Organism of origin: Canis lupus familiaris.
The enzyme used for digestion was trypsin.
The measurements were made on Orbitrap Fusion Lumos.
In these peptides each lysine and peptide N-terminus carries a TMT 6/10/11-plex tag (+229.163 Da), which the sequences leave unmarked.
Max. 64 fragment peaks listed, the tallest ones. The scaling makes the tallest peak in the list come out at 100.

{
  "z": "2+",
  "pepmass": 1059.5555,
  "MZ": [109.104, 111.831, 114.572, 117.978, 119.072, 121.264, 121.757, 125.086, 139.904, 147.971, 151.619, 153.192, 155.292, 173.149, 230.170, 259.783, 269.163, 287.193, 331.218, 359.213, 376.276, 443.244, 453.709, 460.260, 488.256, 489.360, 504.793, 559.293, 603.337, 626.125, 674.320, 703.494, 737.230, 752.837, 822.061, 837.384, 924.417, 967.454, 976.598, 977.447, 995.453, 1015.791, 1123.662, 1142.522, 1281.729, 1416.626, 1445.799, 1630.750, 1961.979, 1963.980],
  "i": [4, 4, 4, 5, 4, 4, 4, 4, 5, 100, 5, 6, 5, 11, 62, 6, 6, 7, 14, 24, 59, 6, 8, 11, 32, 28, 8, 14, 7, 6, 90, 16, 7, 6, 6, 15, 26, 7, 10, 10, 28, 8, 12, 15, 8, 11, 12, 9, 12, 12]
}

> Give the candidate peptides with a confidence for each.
{"EEADYSAFGTDTLIK": "high"}

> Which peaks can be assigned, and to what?
230.170 -> cleaved tag, 331.218 -> a1, 359.213 -> b1, 376.276 -> y1, 460.260 -> a2, 488.256 -> b2, 489.360 -> y2, 559.293 -> b3, 674.320 -> b4, 703.494 -> y4, 837.384 -> b5, 924.417 -> b6, 967.454 -> a7, 976.598 -> y7, 977.447 -> b7-H2O, 995.453 -> b7, 1123.662 -> y8, 1142.522 -> b8, 1281.729 -> y10